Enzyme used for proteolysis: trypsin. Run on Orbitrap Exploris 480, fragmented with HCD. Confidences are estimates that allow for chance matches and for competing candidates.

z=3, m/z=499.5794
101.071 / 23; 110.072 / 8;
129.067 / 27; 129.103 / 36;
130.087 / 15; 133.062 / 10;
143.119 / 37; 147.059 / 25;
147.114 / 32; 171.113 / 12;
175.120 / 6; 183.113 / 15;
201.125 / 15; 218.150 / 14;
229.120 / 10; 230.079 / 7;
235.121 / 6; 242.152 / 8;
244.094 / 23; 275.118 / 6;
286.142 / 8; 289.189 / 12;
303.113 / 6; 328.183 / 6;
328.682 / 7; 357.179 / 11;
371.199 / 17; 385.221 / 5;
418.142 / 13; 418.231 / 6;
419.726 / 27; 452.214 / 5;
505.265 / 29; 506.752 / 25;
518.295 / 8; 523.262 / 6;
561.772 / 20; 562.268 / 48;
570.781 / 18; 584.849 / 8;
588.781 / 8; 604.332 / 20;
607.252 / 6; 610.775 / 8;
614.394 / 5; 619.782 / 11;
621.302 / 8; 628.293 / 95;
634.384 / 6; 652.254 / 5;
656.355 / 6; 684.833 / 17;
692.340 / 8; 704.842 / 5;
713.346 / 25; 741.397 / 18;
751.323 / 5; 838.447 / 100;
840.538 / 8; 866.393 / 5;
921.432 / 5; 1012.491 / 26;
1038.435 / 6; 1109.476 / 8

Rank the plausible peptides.
1) AGLDQC(+71.04)PHVSEAAK (99%)

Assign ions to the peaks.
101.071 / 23 a2; 110.072 / 8 imm(H);
129.067 / 27 b2; 129.103 / 36 y1-H2O;
130.087 / 15 y1-NH3; 133.062 / 10 n/a;
143.119 / 37 int(GL-CO); 147.059 / 25 n/a;
147.114 / 32 y1; 171.113 / 12 int(GL);
175.120 / 6 n/a; 183.113 / 15 n/a;
201.125 / 15 y2-NH3; 218.150 / 14 y2;
229.120 / 10 int(LD); 230.079 / 7 n/a;
235.121 / 6 int(PH); 242.152 / 8 b3;
244.094 / 23 int(DQ); 275.118 / 6 int(QC(+71.04)-CO);
286.142 / 8 int(GLD); 289.189 / 12 y3;
303.113 / 6 int(QC(+71.04)); 328.183 / 6 n/a;
328.682 / 7 n/a; 357.179 / 11 b4;
371.199 / 17 y7^2; 385.221 / 5 n/a;
418.142 / 13 int(DQC(+71.04)); 418.231 / 6 y4;
419.726 / 27 y8^2; 452.214 / 5 n/a;
505.265 / 29 y5; 506.752 / 25 y9^2;
518.295 / 8 n/a; 523.262 / 6 n/a;
561.772 / 20 y10-H2O^2; 562.268 / 48 y10-NH3^2;
570.781 / 18 y10^2; 584.849 / 8 n/a;
588.781 / 8 n/a; 604.332 / 20 y6;
607.252 / 6 n/a; 610.775 / 8 n/a;
614.394 / 5 n/a; 619.782 / 11 y11-NH3^2;
621.302 / 8 int(PHVSEA); 628.293 / 95 y11^2;
634.384 / 6 n/a; 652.254 / 5 n/a;
656.355 / 6 n/a; 684.833 / 17 y12^2;
692.340 / 8 n/a; 704.842 / 5 y13-NH3^2;
713.346 / 25 y13^2; 741.397 / 18 y7;
751.323 / 5 n/a; 838.447 / 100 y8;
840.538 / 8 n/a; 866.393 / 5 n/a;
921.432 / 5 n/a; 1012.491 / 26 y9;
1038.435 / 6 n/a; 1109.476 / 8 n/a

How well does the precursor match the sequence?
The calculated m/z is 499.5769, so the error is +5.0 ppm.

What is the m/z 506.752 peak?
The peak at m/z 506.752 is assigned to y9^2, which represents the last 9 residues (CPHVSEAAK), charge 2+.

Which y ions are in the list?
y1, y2, y3, y4, y5, y6, y7, y8, y9, y10, y11, y12 and y13.